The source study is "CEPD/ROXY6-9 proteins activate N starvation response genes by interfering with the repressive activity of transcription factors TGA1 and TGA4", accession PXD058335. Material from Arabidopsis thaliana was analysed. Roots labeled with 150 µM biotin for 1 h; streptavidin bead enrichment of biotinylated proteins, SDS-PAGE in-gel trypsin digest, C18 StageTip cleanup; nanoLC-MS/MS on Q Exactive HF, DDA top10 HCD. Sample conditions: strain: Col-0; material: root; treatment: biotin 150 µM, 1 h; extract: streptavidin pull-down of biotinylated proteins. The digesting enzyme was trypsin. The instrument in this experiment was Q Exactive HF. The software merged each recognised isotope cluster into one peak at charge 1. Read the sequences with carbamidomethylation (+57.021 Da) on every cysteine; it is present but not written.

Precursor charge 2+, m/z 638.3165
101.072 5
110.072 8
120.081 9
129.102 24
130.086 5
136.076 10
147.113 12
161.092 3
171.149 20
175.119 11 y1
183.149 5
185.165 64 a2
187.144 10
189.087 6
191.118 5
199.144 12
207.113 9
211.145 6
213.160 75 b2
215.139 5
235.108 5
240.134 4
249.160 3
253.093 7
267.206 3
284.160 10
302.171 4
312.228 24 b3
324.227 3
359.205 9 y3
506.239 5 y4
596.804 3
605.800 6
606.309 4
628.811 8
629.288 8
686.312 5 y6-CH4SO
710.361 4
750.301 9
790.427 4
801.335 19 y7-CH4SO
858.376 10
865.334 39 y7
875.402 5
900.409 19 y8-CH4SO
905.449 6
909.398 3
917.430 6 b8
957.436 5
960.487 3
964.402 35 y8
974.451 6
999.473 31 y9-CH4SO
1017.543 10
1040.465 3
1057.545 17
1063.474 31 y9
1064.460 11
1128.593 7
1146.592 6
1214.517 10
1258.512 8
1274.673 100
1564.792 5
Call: IVVVDS[+27.9949]EM[+15.9949]PSR (high, 90%)
Mods: formylation on S6 and oxidation on M8
Cleavages seen: 6 of 10
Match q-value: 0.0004
Order taken from the database: I1-V2, D5-E7, P9-S10